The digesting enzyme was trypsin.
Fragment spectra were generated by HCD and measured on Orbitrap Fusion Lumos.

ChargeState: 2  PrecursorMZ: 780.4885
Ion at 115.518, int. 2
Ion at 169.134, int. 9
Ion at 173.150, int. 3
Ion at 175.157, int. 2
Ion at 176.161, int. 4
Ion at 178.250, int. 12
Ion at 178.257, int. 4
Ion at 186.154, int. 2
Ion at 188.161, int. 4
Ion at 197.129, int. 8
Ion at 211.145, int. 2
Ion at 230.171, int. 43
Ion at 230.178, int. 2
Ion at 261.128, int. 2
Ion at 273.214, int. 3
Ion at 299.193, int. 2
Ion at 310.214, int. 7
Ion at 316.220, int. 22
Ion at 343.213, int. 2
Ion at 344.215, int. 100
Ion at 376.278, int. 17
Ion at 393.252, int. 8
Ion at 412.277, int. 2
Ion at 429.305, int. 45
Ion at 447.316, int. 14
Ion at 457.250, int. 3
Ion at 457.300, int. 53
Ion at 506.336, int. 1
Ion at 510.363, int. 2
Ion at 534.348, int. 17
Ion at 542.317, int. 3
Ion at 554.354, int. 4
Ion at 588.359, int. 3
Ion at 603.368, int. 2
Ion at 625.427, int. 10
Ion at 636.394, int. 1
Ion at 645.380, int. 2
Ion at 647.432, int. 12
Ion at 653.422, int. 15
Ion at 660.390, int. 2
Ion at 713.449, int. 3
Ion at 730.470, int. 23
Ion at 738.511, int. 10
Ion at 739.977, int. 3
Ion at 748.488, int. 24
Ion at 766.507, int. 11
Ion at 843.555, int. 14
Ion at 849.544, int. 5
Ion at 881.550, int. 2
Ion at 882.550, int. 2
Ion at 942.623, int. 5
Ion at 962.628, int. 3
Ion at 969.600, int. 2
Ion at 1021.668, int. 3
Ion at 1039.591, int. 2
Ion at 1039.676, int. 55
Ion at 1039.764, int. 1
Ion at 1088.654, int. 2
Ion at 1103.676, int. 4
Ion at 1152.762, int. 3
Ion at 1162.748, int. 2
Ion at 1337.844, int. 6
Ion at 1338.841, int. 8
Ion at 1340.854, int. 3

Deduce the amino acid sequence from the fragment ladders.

The precursor, m/z 780.4885 with charge state 2+, has neutral mass 1558.962 Da.

Starting from water plus a proton (19.018), the y series reads from the C-terminus:
y1 376.278: +357.260 = K(+229.16)
y2 447.316: +71.038 = A
y3 534.348: +87.032 = S
y4 647.432: +113.084 = L/I
y 1103.676: +456.244 = an unread stretch
Difference between MH+ and the last y ion: 456.29 = a gap that could be A + R, or L/I + N, or Q + V, after taking off the terminal +229.16

b series, read from the N-terminus, beginning at a proton (1.007):
b1 344.215: +343.208 = N with the terminal +229.16
b2 457.300: +113.085 = L/I
b3 554.354: +97.054 = P
b4 653.422: +99.068 = V
b5 766.507: +113.085 = L/I

The complement of y 647.432 lies 147.04 from b 766.507: M(+15.99)

For the matched peptide, (tmt)-NIPVIM(ox)LSAK(tmt), the calculated mass is 1558.952 Da. Telling L from I takes more than these masses.

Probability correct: 0.99
Ion assignments: 344.215 (b1+) | 1039.676 (y8-CH4SO+) | 457.300 (b2+) | 429.305 (a2+) | 230.171 (tag ion) | 748.488 (prec-CH4SO++) | 730.470 (y5-CH4SO+) | 316.220 (a1+) | 534.348 (y3+) | 376.278 (y1+) | 653.422 (b4+) | 843.555 (y6-CH4SO+) | 447.316 (y2+) | 647.432 (y4+) | 766.507 (b5+) | 625.427 (a4+) | 738.511 (a5+) | 169.134 (int. PV-CO) | 197.129 (int. PV) | 310.214 (int. IPV) | 942.623 (y7-CH4SO+) | 849.544 (b6-CH4SO+) | 1103.676 (y8+) | 554.354 (b3+) | 1152.762 (y9-CH4SO+) | 962.628 (b7-CH4SO+) | 457.250 (int. PVIM(ox)) | 261.128 (int. IM(ox)) | 211.145 (int. IP) | 636.394 (b4-NH3+)